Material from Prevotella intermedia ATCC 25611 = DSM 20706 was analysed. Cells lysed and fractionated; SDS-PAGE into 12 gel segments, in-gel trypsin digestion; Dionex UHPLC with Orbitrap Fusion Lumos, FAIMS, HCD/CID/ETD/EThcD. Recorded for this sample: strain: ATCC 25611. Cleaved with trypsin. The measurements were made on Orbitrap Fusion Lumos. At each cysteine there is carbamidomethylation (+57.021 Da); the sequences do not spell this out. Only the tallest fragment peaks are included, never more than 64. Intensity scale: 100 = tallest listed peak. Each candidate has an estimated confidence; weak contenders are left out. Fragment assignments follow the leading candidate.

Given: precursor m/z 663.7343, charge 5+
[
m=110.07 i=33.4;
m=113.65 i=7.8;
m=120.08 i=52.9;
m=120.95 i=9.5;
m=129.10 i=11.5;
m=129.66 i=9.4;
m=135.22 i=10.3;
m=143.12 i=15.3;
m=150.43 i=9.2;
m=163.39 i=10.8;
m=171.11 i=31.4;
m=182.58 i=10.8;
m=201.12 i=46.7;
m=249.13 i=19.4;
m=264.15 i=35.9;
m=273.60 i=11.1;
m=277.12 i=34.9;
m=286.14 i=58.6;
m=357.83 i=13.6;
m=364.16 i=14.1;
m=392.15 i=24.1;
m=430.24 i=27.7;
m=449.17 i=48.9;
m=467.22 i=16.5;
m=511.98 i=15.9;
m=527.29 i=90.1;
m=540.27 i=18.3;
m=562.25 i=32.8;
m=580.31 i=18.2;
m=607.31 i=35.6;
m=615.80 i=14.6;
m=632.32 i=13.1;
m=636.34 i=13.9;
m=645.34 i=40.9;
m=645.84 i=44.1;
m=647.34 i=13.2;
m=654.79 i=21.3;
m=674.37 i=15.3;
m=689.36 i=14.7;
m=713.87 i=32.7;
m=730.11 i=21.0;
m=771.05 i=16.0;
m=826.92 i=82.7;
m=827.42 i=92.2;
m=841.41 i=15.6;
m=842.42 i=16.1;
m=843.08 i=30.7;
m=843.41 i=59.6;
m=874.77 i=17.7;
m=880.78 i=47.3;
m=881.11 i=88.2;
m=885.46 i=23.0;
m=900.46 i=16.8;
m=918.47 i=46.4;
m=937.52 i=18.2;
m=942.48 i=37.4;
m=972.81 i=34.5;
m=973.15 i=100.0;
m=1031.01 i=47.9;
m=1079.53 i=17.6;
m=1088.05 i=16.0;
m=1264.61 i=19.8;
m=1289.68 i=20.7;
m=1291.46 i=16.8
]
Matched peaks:
430.24  y4
527.29  y5
264.15  y5++
674.37  y6
885.46  y8
942.48  y9
1079.53  y10
540.27  y10++
1289.68  y12
645.34  y12++
713.87  y13++
826.92  y15++
900.46  y16++
1031.01  y18++
771.05  y20+++
880.78  y23+++
918.47  y24+++
972.81  y25+++
171.11  b2
286.14  b3
562.25  b5
843.08  b22+++
881.11  b23+++
636.34  y12-H2O++
143.12  a2
249.13  internal-LM(diox)-CO
277.12  internal-LM(diox)
364.16  internal-PEH
392.15  internal-DLM(diox)
449.17  internal-GDLM(diox)
467.22  internal-ITDH
110.07  Imm-H
120.08  Imm-F
645.84  y12++ 13C
827.42  y15++ 13C
843.41  b22+++ 13C
973.15  y25+++ 13C
Shortlist:
* IGDLM(diox)IITDHINFFPEHPLHGPNFPTGPR (0.90)
Mods: dioxidation on M5
Molecular formula: C152H224N40O42S
Theoretical neutral mass: 3313.6343 Da
Backbone bonds with an ion: 18 of 28
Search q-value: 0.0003